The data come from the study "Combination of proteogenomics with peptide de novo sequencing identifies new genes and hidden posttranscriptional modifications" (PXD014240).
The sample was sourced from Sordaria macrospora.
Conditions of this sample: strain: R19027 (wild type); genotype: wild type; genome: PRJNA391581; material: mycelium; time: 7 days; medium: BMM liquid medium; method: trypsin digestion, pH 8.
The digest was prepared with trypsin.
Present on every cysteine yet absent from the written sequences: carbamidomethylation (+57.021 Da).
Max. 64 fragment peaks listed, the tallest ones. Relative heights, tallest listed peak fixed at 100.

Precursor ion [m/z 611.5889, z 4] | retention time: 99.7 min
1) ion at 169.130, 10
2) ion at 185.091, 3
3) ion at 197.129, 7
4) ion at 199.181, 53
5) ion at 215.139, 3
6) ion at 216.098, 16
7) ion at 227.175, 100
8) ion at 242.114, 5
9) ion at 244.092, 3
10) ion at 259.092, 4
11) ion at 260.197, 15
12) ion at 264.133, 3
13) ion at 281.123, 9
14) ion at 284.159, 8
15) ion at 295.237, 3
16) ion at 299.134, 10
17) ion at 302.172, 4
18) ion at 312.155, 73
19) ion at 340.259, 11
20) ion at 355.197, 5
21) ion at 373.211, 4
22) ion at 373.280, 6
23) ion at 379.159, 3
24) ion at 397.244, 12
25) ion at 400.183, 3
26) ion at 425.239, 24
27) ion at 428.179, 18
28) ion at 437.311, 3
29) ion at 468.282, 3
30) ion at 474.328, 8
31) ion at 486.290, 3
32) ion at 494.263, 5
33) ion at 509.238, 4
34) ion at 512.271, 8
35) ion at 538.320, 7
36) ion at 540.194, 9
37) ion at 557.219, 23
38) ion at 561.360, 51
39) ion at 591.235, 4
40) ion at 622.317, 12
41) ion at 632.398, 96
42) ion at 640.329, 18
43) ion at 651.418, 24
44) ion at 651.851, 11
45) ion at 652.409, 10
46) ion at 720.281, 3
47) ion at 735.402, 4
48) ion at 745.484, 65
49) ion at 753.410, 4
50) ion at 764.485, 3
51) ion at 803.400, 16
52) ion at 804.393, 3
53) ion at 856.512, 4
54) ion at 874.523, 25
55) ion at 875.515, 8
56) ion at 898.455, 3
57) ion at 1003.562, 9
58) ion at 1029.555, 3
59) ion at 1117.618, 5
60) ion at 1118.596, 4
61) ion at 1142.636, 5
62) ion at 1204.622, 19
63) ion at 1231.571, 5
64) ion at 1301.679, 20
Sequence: ILIPVDLSQYPSNEELASTLLK
Confidence: almost certain, 99%
Mods: none | Elemental formula: C111H183N25O36 | Precursor error: +0.3 ppm | Cleavages seen: 15 of 21 | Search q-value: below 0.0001 | Observed mass: 2442.326 Da | Order taken from the database: V5-L7, S8-Y10, L21-K22
Assignments: [(260.197, "y2"), (373.280, "y3"), (474.328, "y4"), (561.360, "y5"), (632.398, "y6"), (745.484, "y7"), (874.523, "y8"), (1003.562, "y9"), (1117.618, "y10"), (1204.622, "y11"), (1301.679, "y12"), (227.175, "b2"), (340.259, "b3"), (437.311, "b4"), (764.485, "b7"), (1142.636, "b10"), (856.512, "y8-H2O"), (199.181, "a2"), (185.091, "internal PS"), (197.129, "internal PV"), (215.139, "internal TL"), (216.098, "internal SQ"), (244.092, "internal NE"), (259.092, "internal EE"), (281.123, "internal PSN-H2O"), (284.159, "internal STL-H2O"), (299.134, "internal PSN"), (302.172, "internal STL"), (312.155, "internal PVD"), (379.159, "internal SQY"), (425.239, "internal IPVD"), (428.179, "internal PSNE"), (512.271, "internal PVDLS"), (557.219, "internal PSNEE"), (640.329, "internal PVDLSQ")]